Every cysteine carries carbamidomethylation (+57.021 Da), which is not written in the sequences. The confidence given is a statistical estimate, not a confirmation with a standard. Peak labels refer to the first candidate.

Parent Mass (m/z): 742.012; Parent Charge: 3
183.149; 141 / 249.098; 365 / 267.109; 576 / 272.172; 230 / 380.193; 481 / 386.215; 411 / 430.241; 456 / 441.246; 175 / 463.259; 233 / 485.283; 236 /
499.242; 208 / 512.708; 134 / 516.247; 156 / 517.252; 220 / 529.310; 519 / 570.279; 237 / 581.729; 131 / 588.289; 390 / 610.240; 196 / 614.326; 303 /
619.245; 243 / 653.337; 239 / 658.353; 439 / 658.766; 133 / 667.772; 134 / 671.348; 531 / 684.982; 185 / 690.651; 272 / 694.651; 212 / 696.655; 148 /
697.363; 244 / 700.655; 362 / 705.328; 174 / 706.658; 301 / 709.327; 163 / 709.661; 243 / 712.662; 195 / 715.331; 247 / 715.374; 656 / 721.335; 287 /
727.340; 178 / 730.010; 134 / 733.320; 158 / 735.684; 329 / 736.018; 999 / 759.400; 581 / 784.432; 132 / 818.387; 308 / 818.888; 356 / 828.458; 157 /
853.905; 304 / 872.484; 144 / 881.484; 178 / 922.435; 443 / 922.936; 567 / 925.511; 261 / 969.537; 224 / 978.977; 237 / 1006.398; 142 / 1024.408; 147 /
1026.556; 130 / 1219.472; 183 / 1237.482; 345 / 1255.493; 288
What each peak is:
y2 272.17
y4 430.24
y5 529.31
y6 658.35
y7 759.40
y8 872.48
y9 969.54
y10 1026.56
b2 267.11
b3 380.19
b4 517.25
b5 588.29
b9 1024.41
b9 2+ 512.71
b12 1255.49
b14 2+ 733.32
b2-H2O 249.10
b4-H2O 499.24
b5-H2O 570.28
b9-H2O 1006.40
b12-H2O 1237.48
b12-H2O 2+ 619.25
b13-H2O 2+ 667.77
Proposed peptide: EHLHAPEEGSSGPLTEVGTPR + an aluminium ion in place of three protons (+23.958 Da) (site open) (90%)
Species: Saccharomyces cerevisiae

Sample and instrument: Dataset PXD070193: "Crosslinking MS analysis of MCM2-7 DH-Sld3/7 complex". Organism: Saccharomyces cerevisiae. Sample conditions: run type: fraction series; material: purified MCM2-7 double hexamer-Sld3/Sld7 protein complex; treatment: BS3 crosslinking; dose: 5 mM BS3; extract: tryptic peptides, size exclusion enriched crosslinked peptides; fraction: SEC fraction 8. The digestion used trypsin. Instrument = Orbitrap Fusion Lumos.